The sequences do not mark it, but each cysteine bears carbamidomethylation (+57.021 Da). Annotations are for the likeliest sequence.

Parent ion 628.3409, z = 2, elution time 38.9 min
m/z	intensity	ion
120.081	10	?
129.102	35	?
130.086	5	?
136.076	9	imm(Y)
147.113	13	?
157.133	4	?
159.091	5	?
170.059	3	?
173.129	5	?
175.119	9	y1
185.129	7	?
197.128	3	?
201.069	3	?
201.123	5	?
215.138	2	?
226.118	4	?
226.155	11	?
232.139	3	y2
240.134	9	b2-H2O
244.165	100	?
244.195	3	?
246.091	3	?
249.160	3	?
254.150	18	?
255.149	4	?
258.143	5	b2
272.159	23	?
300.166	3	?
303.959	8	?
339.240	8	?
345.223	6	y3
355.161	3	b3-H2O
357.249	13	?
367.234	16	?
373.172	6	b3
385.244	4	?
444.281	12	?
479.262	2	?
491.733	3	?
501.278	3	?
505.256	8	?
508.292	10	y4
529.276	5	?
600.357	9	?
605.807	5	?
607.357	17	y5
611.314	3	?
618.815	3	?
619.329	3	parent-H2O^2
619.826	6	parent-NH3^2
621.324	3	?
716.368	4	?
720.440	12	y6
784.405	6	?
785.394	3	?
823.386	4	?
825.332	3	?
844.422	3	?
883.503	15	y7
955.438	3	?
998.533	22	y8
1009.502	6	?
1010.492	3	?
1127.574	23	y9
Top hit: KEDYIVYLGR
Assignment confidence: near certain, 99%
Lower-ranked matches: none
Formula: C58H90N14O17; Precursor error: +5.1 ppm; Explained intensity: 28%; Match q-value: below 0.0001; Neutral mass: 1254.667 Da

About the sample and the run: Source species: Homo sapiens. The digest was prepared with trypsin. Instrument: Q Exactive HF (fragmentation by HCD).